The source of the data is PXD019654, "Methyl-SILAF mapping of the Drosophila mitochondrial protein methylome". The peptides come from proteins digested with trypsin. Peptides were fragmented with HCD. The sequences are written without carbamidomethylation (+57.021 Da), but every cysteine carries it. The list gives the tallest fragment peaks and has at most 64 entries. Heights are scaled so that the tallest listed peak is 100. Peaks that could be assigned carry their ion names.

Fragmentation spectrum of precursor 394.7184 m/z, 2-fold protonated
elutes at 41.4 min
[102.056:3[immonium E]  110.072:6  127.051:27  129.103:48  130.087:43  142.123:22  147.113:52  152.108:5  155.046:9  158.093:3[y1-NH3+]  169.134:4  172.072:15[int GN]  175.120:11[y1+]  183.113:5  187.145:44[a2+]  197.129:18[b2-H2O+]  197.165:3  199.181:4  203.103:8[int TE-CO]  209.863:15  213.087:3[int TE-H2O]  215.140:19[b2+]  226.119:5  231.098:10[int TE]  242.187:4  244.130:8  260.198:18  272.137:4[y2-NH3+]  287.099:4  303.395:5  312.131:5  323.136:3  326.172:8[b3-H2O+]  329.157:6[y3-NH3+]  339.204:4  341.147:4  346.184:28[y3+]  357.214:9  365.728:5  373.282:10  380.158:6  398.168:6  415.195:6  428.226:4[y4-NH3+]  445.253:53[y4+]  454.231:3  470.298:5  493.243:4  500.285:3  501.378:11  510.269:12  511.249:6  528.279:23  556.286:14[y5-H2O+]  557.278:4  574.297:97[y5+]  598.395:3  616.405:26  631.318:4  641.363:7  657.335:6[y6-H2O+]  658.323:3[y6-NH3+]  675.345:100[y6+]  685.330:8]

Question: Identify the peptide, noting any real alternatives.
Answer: ITEVGNR
ID confidence: confident

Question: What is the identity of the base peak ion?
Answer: The annotation at m/z 675.345 is y6+, which stands for the last 6 residues (TEVGNR), charge 1+.

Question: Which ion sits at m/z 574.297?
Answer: At m/z 574.297: y5+, corresponding to the last 5 residues (EVGNR), charge 1+.

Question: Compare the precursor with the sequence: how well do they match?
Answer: A theoretical m/z of 394.7167 puts the error at +4.3 ppm.